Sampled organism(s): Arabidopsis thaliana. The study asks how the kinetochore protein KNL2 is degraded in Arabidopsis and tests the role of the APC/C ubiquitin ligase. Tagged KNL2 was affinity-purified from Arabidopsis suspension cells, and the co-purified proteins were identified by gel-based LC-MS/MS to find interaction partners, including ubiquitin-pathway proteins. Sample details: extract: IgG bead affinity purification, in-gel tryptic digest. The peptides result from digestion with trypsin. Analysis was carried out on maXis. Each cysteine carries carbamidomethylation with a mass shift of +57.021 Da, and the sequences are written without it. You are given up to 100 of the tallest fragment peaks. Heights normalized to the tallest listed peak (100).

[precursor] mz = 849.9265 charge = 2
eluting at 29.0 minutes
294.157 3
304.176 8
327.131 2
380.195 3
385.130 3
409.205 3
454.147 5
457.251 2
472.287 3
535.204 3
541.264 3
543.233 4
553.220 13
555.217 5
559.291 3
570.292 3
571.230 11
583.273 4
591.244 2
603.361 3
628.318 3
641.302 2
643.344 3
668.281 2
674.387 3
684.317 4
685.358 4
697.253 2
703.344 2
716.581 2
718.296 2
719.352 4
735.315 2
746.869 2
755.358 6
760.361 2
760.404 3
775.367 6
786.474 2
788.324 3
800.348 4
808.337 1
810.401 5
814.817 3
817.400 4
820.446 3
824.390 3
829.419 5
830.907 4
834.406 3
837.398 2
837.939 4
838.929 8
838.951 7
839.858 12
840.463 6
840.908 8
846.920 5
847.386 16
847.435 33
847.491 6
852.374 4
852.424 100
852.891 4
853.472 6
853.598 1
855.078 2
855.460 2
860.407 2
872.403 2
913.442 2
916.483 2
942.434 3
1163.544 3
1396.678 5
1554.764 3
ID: FRPNSTQLATSSFDK, probability 90%
Calculated mass: 1697.8373 Da; Precursor mass error: +0.7 ppm; Intensity explained: 10%; Cleavages seen: 7 of 14; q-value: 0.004; Measured neutral mass: 1697.838 Da
Matched peaks: 304.176: b2; 409.205: y3; 583.273: y5; 641.302: y12-NH3++; 684.317: y6; 703.344: b6; 719.352: b13++; 755.358: y7; 840.908: parent-H2O++